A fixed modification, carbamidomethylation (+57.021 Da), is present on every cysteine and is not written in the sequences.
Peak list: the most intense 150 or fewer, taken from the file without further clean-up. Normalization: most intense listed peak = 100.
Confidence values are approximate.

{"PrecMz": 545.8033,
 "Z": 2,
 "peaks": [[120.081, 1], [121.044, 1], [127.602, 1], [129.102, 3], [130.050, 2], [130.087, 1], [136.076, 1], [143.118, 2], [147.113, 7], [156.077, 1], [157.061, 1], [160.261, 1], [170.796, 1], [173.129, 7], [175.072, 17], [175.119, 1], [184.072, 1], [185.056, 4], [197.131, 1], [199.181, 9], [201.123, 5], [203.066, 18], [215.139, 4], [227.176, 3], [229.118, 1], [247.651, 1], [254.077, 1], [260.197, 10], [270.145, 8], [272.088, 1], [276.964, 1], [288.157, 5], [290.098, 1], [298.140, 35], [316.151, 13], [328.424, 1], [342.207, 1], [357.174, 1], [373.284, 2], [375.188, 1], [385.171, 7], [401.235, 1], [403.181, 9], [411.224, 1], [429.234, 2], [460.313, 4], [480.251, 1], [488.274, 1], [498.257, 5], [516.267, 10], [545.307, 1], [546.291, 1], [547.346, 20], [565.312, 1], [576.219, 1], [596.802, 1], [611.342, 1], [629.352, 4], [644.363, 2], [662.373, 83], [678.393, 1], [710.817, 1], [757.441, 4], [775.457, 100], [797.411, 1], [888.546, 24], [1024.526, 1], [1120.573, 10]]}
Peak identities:
y1 +K: 147.113
y2 +I: 260.197
y3 +L: 373.284
y4 +S: 460.313
y6 +DS: 662.373
y7 +L: 775.457
y8 +L: 888.546
b2 +DS: 203.066
b3 +L: 316.151
b4 +L: 429.234
y1-H2O: 129.102
y1-NH3: 130.087
y6-H2O: 644.363
y7-H2O: 757.441
b2-H2O: 185.056
b3-H2O: 298.140
b4-H2O: 411.224
a2: 175.072
a3: 288.157
int(SL-CO): 173.129
int(LL-CO): 199.181
int(SL): 201.123
int(LL): 227.176
int(LD): 229.118
int(DSS-H2O): 272.088
int(DSS): 290.098
int(LDSS): 403.181
Candidate peptides:
1. DSLLDSSLIK, confident, 98%
Formula: C47H83N11O18 | Share of listed intensity explained: 79% | Backbone bonds with an ion: 7 of 9 | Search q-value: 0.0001 | From protein: Transmembrane protein 164-like (LOC113501282, A0A7E5WC05) | Organism: Trichoplusia ni

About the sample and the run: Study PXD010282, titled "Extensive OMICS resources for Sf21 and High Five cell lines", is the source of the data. The study covers Spodoptera frugiperda and Trichoplusia ni. Sample details: strain: High Five; material: cells; extract: tryptic peptides, high pH reversed-phase prefractionated; method: MaxQuant Andromeda peak list, HCD FTMS. The proteins were cleaved with trypsin. Processing: isotope clusters collapsed and converted to charge 1; other peaks left as measured.